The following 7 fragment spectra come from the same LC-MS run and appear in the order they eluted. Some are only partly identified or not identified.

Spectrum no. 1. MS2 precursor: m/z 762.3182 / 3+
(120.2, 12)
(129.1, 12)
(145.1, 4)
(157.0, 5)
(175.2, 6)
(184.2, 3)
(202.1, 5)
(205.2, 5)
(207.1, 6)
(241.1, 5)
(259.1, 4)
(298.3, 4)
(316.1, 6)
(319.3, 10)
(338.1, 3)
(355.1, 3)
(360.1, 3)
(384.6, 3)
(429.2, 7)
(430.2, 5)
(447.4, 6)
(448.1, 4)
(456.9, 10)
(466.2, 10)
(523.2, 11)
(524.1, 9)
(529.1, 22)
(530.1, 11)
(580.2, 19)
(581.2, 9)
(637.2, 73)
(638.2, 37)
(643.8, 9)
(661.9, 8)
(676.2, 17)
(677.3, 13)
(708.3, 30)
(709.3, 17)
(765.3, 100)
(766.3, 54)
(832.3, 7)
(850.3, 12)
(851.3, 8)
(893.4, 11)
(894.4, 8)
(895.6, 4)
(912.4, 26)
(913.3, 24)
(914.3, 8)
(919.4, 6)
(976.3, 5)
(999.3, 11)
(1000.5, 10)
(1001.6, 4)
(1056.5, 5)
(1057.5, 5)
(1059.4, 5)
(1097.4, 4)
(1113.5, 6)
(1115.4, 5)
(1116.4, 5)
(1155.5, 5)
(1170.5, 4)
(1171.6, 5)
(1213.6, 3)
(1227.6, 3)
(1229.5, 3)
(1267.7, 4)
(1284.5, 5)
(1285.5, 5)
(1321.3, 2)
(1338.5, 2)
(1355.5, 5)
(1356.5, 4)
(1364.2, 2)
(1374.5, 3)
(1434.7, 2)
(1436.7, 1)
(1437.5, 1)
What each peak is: 145.1 (b2), 175.2 (y1), 202.1 (b3), 241.1 (b4-H2O), 259.1 (b4), 316.1 (b5), 319.3 (y7(2+) or y3), 456.9 (y10(2+)), 466.2 (y4), 523.2 (y5), 529.1 (b7), 580.2 (y6), 581.2 (y6 13C), 637.2 (y7), 638.2 (y7 13C), 643.8 (b16(2+)), 676.2 (b8), 708.3 (y8), 709.3 (y8 13C), 765.3 (y9), 766.3 (y9 13C), 832.3 (b10-H2O), 850.3 (b10), 851.3 (b10 13C), 912.4 (y10), 976.3 (y22-H2O(2+)), 999.3 (y11), 1056.5 (y12), 1097.4 (b13-H2O), 1113.5 (y13), 1115.4 (b13), 1170.5 (y14), 1227.6 (y15), 1229.5 (b15), 1284.5 (y16), 1355.5 (b17-H2O)
Matches:
  SGGGGGRFSSC[+47.9847]GGGGGSFGAGGGFGSR, probability 90%
Modified residues: trioxidation on C11; Elemental formula: C90H133N33O36S; Share of listed intensity explained: 69%; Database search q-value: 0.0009; Neutral mass: 2283.933 Da

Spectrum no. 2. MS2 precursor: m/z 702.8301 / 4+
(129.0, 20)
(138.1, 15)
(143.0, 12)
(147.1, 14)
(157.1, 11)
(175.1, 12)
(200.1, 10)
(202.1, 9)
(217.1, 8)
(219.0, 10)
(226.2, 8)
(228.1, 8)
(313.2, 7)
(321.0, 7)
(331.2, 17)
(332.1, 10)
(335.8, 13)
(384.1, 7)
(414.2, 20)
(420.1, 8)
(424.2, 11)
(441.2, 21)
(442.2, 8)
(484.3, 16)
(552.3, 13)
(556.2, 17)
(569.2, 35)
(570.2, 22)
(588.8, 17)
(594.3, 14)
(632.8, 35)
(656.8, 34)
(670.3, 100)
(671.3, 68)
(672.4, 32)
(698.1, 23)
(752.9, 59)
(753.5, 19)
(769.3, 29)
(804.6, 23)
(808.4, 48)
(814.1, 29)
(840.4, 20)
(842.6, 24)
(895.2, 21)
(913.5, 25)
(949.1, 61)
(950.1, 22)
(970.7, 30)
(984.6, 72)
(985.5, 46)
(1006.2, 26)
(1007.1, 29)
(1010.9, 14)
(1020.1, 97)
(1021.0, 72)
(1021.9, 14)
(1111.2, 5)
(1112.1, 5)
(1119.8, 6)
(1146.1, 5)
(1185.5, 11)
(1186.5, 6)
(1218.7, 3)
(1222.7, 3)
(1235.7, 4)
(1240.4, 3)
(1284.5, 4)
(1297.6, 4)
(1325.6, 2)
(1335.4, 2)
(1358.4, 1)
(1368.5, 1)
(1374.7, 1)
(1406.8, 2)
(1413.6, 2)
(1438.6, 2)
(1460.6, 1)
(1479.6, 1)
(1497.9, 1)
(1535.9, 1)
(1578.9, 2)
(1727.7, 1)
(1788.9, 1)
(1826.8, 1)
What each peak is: 157.1 (y1-H2O), 175.1 (y1), 228.1 (b3-H2O), 321.0 (y2-NH3), 335.8 (y5(2+)), 424.2 (y3-NH3), 441.2 (y3), 442.2 (y3 13C), 552.3 (y4-NH3), 569.2 (y4), 656.8 (b17(3+)), 670.3 (y5), 769.3 (y6), 840.4 (y7), 913.5 (b15(2+)), 949.1 (b16(2+)), 984.6 (b17(2+)), 1010.9 (b18-H2O(2+)), 1020.1 (b18(2+)), 1111.2 (b20-H2O(2+)), 1222.7 (b10-NH3), 1235.7 (b22(2+)), 1297.6 (y12)
Matches:
  SGTHNMYREYRDLTTAAAVTQCYR as its M+1 isotope, probability 99%
Modified residues: none; Elemental formula: C118H183N37O39S2; Share of listed intensity explained: 39%; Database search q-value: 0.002; Neutral mass: 2807.291 Da (M+1 peak)

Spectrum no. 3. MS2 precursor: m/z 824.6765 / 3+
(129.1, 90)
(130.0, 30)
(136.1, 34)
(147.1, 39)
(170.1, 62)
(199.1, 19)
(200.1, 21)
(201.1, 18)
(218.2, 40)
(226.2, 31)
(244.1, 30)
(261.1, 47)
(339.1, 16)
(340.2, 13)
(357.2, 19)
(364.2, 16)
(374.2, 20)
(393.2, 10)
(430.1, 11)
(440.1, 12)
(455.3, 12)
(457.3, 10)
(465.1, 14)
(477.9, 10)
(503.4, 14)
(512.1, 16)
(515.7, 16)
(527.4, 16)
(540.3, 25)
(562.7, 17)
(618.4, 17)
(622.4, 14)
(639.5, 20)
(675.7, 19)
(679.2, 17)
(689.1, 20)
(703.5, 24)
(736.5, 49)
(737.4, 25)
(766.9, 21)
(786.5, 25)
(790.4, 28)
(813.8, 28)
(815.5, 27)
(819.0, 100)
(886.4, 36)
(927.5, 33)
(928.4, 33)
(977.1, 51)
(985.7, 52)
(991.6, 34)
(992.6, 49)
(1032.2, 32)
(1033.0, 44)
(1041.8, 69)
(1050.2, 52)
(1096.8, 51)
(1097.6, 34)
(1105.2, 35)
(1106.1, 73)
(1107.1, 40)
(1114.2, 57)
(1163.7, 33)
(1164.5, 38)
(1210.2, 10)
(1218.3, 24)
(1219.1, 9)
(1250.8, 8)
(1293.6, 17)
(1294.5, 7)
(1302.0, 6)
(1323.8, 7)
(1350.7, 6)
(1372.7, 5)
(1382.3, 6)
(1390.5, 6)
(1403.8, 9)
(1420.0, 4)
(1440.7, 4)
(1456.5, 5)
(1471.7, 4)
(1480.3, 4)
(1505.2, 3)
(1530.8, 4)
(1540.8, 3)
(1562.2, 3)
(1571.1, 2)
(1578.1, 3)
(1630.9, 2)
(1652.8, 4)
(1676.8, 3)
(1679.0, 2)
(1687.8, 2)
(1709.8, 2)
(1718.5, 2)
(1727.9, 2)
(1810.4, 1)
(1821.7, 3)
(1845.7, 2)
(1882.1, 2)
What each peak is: 129.1 (y1-H2O), 136.1 (Y immonium), 147.1 (y1), 218.2 (a2), 261.1 (y2), 357.2 (b3-NH3 or y3-NH3), 374.2 (y3 or b3), 503.4 (y4), 618.4 (y5), 736.5 (y11(2+)), 819.0 (p-H2O(3+)), 886.4 (b7), 985.7 (b15(2+)), 992.6 (y15(2+)), 1050.2 (y16(2+) or b16(2+)), 1114.2 (y17(2+)), 1163.7 (b18(2+)), 1164.5 (b9), 1471.7 (y11)
Matches:
  NMQDMVEDYRNKYEDEINK + a calcium ion in place of two protons (+37.947 Da) (site open), probability 90%
Neutral mass: 2471.008 Da

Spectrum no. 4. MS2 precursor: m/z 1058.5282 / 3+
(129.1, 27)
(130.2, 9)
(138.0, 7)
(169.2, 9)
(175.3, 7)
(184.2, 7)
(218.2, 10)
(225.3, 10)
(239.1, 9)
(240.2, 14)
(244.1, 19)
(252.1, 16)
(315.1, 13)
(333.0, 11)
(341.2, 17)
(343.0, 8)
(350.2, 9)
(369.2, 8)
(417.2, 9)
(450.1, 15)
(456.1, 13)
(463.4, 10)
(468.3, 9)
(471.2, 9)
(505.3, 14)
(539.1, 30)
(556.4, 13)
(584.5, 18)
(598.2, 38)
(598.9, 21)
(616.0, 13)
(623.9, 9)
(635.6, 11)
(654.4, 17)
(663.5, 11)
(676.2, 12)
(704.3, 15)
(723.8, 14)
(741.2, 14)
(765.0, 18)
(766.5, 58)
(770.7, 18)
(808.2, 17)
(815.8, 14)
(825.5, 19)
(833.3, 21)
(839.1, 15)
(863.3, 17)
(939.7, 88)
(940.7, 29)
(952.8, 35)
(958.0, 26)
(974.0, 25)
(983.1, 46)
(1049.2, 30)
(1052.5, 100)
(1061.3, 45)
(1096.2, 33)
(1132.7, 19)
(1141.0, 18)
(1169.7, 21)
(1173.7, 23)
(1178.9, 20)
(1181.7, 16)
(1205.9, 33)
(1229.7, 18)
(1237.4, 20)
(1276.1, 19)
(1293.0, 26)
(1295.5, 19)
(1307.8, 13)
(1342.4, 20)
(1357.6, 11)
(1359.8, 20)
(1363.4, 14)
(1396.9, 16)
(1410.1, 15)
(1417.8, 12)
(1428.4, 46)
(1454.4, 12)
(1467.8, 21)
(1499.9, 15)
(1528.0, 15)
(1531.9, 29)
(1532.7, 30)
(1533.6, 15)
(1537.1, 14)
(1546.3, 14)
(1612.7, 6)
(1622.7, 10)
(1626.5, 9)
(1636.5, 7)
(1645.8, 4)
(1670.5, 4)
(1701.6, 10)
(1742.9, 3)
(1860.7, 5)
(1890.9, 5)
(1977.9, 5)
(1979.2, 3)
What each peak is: 129.1 (y1-H2O), 218.2 (y2), 240.2 (b4(2+)), 505.3 (y5), 584.5 (y11(2+)), 598.2 (b11(2+)), 741.2 (b14(2+)), 952.8 (b28(3+)), 1052.5 (y10), 1061.3 (b21(2+)), 1169.7 (b23(2+)), 1295.5 (y13), 1396.9 (y28(2+)), 1428.4 (b28(2+)), 1622.7 (y16)
Matches:
  KPRPTRAEGSDVAN[+0.9840]AVLDGADCIMLSGETAK, probability 70%
  KPRPTRAEGSDVANAVLDGADCIMLSGETAK as its M+1 isotope, probability 15%
  another sequence or form, probability 15%
Neutral mass: 3172.563 Da

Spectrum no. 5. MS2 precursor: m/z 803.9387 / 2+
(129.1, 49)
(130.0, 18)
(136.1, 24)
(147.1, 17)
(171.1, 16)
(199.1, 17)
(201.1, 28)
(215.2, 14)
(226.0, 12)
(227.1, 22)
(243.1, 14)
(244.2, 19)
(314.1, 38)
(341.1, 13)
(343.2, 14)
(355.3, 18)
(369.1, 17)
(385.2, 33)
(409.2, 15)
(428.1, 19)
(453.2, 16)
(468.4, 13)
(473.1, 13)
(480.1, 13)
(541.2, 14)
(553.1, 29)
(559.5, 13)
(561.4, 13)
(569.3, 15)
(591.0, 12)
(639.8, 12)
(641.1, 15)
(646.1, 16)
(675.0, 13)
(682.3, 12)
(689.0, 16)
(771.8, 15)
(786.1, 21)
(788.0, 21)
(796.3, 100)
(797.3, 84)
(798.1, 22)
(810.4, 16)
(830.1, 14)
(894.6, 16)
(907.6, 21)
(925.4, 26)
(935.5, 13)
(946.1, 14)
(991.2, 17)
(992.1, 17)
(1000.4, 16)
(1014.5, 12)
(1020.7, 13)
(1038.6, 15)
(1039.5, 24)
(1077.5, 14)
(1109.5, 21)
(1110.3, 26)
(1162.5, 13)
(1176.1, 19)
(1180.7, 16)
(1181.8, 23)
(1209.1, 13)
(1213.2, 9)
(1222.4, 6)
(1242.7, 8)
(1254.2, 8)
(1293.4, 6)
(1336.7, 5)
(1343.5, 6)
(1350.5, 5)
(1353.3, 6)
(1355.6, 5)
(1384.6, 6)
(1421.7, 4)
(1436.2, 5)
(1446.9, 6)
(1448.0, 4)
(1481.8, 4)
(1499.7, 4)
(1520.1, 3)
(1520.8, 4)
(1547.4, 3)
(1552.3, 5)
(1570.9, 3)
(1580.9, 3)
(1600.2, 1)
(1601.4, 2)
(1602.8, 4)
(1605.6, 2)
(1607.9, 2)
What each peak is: 129.1 (y1-H2O), 147.1 (y1), 201.1 (b2), 226.0 (y2-H2O), 227.1 (y2-NH3), 244.2 (y2), 314.1 (b3), 409.2 (b4-H2O), 480.1 (b5-H2O), 541.2 (a6), 569.3 (b6), 591.0 (y11(2+)), 682.3 (y6-NH3 or b7), 796.3 (y7), 925.4 (y8), 1038.6 (y9), 1109.5 (y10), 1180.7 (y11)
Matches:
  EAILAALEPPETQPK, probability 99%
Modified residues: none; Elemental formula: C72H119N17O24; Share of listed intensity explained: 31%; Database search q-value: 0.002; Neutral mass: 1605.863 Da

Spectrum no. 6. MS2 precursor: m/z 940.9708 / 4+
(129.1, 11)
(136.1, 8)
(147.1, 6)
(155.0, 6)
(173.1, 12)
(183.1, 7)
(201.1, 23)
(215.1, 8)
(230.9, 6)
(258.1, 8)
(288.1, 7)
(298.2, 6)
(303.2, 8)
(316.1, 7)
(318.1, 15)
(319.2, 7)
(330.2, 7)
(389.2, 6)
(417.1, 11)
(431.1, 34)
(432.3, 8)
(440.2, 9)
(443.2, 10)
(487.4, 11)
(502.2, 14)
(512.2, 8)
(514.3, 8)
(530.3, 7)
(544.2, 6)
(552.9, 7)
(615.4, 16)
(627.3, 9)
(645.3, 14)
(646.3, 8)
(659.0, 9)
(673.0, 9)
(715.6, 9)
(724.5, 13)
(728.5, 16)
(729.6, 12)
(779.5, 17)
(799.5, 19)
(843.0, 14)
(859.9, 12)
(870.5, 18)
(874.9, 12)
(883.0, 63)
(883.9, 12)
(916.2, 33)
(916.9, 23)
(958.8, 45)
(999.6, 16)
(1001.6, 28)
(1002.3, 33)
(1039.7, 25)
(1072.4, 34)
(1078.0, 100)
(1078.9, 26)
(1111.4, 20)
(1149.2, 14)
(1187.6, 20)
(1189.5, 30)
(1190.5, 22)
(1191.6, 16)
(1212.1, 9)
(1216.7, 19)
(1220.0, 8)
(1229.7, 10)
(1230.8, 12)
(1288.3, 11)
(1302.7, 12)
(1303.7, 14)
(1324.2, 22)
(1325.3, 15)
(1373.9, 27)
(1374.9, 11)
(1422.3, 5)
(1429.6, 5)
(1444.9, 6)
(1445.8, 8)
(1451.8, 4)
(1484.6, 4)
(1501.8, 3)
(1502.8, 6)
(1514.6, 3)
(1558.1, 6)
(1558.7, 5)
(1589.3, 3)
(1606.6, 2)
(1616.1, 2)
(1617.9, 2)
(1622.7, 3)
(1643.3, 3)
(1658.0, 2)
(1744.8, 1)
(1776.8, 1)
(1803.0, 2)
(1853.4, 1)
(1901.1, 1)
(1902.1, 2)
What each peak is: 129.1 (y1-H2O), 147.1 (y1), 173.1 (a2), 183.1 (b2-H2O), 201.1 (b2), 288.1 (a3), 298.2 (b3-H2O), 303.2 (y2), 316.1 (b3), 431.1 (b4), 432.3 (b4 13C), 487.4 (y4), 502.2 (a5), 512.2 (b5-H2O), 530.3 (b5), 615.4 (y5), 627.3 (b6-H2O), 645.3 (b6), 673.0 (b19(3+)), 728.5 (y6), 779.5 (y15(2+)), 799.5 (y7), 870.5 (y8), 883.0 (y26(3+)), 916.2 (y27(3+)), 958.8 (y28(3+)), 999.6 (y9), 1001.6 (y29(3+)), 1078.0 (y31(3+)), 1149.2 (y33(3+)), 1187.6 (y34(3+)), 1189.5 (y11), 1190.5 (y11 13C), 1229.7 (b24(2+)), 1288.3 (y25(2+)), 1302.7 (y12), 1373.9 (y13), 1374.9 (y13 13C), 1444.9 (y14), 1445.8 (b28(2+)), 1558.7 (y30(2+)), 1616.1 (y31(2+))
Matches:
  LSDDVDLEQVANETHGHVGADLAALCSEAALQAIRK as its M+1 isotope, probability 85%
  another sequence or form, probability 15%
Modified residues: none; Elemental formula: C158H259N47O57S; Share of listed intensity explained: 57%; Neutral mass: 3759.854 Da (M+1 peak)

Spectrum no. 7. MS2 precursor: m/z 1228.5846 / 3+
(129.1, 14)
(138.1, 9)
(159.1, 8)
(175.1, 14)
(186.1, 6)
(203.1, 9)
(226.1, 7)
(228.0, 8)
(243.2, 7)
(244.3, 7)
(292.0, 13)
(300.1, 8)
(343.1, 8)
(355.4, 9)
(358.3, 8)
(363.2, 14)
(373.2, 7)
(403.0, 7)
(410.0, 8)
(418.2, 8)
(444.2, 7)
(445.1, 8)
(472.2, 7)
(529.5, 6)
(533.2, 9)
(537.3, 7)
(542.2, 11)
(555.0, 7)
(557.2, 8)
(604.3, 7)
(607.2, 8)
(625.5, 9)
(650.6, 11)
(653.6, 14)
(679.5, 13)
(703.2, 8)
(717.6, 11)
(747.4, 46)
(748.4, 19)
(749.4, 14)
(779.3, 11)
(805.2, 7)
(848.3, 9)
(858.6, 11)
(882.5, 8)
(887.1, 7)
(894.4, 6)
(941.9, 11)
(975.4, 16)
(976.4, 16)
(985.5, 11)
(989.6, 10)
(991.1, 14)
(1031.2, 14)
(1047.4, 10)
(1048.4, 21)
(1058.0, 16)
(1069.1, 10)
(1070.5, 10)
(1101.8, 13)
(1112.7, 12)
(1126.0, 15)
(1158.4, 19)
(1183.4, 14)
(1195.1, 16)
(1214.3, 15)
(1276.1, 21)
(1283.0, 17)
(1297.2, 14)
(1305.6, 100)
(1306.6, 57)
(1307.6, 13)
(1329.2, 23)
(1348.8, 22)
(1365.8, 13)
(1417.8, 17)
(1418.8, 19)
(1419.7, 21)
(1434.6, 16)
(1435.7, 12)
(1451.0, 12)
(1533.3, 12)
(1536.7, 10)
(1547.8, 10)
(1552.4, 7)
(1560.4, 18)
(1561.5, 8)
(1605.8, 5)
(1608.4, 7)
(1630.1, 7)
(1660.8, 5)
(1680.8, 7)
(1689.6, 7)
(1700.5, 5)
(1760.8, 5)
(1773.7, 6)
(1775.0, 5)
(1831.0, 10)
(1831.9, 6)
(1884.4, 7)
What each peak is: 175.1 (y1), 292.0 (b3), 363.2 (b4), 533.2 (y4-H2O), 653.6 (y11(2+)), 747.4 (y6), 748.4 (y6 13C), 976.4 (y8), 1069.1 (b22(2+)), 1070.5 (b11), 1305.6 (y11), 1306.6 (y11 13C), 1434.6 (y12), 1435.7 (y12 13C), 1547.8 (y13), 1552.4 (y29(2+)), 1660.8 (y14), 1760.8 (y34(2+))
Matches:
  YGAAM[+15.9949]ALGICCSGT[-18.0106]GNKEAINLLEPMTNDPVNYVR, probability 45%
  YGAAM[+15.9949]ALGICCS[-18.0106]GTGNKEAINLLEPMTNDPVNYVR, probability 20%
  YGAAM[+15.9949]ALGICCSGTGNKE[-18.0106]AINLLEPMTNDPVNYVR, probability 20%
  another sequence or form, probability 15%
The doubt is over which residue is modified.
Neutral mass: 3682.732 Da

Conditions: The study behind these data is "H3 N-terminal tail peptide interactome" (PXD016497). The biological material was derived from Xenopus laevis. Recorded for this sample: material: egg extract; extract: biotinylated H3.3 N-terminal tail peptide pull-down, streptavidin beads. enzyme=trypsin. Tandem mass spectra were obtained on Orbitrap Fusion by means of HCD fragmentation. Fragment masses are of low resolution, good to about 0.5 m/z.